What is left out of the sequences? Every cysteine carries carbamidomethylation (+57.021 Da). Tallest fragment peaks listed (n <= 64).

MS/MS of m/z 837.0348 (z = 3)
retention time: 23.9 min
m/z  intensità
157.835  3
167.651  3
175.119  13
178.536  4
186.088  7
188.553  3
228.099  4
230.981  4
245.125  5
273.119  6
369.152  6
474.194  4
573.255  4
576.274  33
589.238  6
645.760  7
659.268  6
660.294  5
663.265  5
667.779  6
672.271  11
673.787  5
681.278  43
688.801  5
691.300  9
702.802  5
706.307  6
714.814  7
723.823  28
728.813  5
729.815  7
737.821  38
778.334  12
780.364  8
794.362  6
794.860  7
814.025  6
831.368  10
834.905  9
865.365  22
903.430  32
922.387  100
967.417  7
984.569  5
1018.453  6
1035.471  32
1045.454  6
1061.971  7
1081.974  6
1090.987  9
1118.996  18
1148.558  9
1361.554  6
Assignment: AGGSGGSDDHRYSNLIGSSDGATGDR
Reliability: almost certain, 99%
PTMs: none
Elemental formula: C98H153N35O43
Calculated mass: 2508.0861 Da
Backbone bonds with an ion: 15 of 25
Protein: Candidate pectin or pectate lyase Polysaccharide lyase family 1 (Fjoh_2566, A5FGT3)
Protein positions: 213-238
Species: Flavobacterium johnsoniae
Neutral mass: 2508.083 Da
Peak annotations:
175.12	y1
576.27	y6
691.30	y7
778.33	y8
865.37	y9
922.39	y10
1035.47	y11
1148.56	y12
834.91	y16^2
903.43	y17^2
1018.45	y19^2
1061.97	y20^2
1119.00	y22^2
186.09	b3
273.12	b4
474.19	b7
1361.55	b14
681.28	b14^2
737.82	b15^2
794.36	b16^2
967.42	b20^2
1081.97	b23^2
369.15	b6-18
672.27	b14-18^2
728.81	b15-18^2
245.13	a4
831.37	precursor-17^3
794.86	b16^2 isotope

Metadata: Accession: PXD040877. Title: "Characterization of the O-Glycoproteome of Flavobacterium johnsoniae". Source species: Flavobacterium johnsoniae UW101. Sample conditions: strain: UW101; extract: SDS-PAGE gel bands, trypsin digest. The protease used was trypsin. The spectra were recorded on Orbitrap Fusion Lumos.